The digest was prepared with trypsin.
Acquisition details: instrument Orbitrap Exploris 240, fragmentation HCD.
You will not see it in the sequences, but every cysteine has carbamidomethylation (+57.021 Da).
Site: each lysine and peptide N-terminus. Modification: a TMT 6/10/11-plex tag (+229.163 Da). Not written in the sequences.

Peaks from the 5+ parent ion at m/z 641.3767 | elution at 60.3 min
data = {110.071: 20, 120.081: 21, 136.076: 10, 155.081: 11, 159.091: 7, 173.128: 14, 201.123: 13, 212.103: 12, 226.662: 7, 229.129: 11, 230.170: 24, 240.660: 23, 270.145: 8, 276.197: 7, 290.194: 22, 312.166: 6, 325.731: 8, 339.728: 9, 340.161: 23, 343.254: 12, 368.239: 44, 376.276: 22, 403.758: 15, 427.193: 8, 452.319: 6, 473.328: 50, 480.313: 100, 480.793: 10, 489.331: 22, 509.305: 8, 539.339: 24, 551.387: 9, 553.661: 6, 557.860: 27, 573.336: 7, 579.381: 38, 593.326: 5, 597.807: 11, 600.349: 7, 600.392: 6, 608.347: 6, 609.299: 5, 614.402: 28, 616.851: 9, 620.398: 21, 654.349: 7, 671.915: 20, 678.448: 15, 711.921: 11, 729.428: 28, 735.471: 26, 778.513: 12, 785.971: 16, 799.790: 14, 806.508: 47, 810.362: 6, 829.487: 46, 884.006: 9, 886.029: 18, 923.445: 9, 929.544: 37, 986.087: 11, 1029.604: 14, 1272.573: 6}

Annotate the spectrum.
H immonium 110.071 | F immonium 120.081 | int. PG 155.081 | int. SL-CO 173.128 | int. SL 201.123 | int. PGG 212.103 | intact tag 230.170 | b_2++ 240.660 | b_3++ 290.194 | b_4++ 339.728 | int. PGGQ 340.161 | b_1 343.254 | b_5++ 368.239 | y_1 376.276 | b_6++ 403.758 | int. PGGQS 427.193 | a_2 452.319 | y_2 473.328 | b_2 480.313 | b_8++ 480.793 | y_4++ 489.331 | b_9++ 509.305 | a_3 551.387 | y_5++ 557.860 | b_10++ 573.336 | b_3 579.381 | y_6++ 614.402 | b_11++ 616.851 | y_3 620.398 | y_7++ 671.915 | b_4 678.448 | y_8++ 729.428 | b_5 735.471 | a_6 778.513 | y_9++ 785.971 | y_18+++ 799.790 | b_6 806.508 | y_10++ 829.487 | y_11++ 886.029 | y_12++ 929.544 | y_13++ 986.087 | y_14++ 1029.604

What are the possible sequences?
LHVVGAPGGQSLSLSLDDLHKFPK
Assignment confidence: 0.99
Also possible: n/a

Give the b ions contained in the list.
b1, b2, b3, b4, b5, b6, b8, b9, b10 and b11.

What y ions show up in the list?
y1, y2, y3, y4, y5, y6, y7, y8, y9, y10, y11, y12, y13, y14 and y18.

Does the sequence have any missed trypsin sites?
1 missed: after K21.